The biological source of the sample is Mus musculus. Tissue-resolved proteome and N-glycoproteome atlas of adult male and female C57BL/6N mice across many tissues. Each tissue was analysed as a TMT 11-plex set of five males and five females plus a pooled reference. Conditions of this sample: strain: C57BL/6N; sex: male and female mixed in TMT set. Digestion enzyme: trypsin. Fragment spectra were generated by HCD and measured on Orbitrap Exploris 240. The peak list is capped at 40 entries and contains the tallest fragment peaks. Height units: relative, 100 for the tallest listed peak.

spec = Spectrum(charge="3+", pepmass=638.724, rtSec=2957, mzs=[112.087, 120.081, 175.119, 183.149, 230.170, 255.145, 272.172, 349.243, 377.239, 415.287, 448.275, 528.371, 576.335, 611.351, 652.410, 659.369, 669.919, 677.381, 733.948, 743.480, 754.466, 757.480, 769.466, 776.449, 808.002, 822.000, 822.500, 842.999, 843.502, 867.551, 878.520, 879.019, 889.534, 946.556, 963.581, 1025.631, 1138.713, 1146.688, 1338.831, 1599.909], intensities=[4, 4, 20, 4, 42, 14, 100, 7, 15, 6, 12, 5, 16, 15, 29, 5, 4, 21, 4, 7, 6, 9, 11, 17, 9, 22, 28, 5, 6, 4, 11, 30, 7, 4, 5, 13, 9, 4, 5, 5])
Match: [+229.1629]-FAQTVIGK[+229.1629]PIEPR
Reliability: almost certain, 99%
Formula: C83[13C]8H150N20[15N]2O22; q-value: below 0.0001
Annotation: 272.172 y2, 230.170 intact tag, 652.410 b8++, 822.500 b11++ isotope, 822.000 b11++, 677.381 b4, 175.119 y1, 776.449 b5, 576.335 b3, 611.351 y5, 377.239 b1, 255.145 y2-NH3, 1025.631 y7, 448.275 b2, 769.466 y12++, 1138.713 y8, 757.480 b10++, 889.534 b6, 349.243 a1, 415.287 internal GK[+229.1629], 1338.831 y10, 659.369 b4-H2O, 528.371 internal IGK[+229.1629], 733.948 y11++, 120.081 immonium F, 112.087 immonium R-NH3, 946.556 b7, 669.919 y10++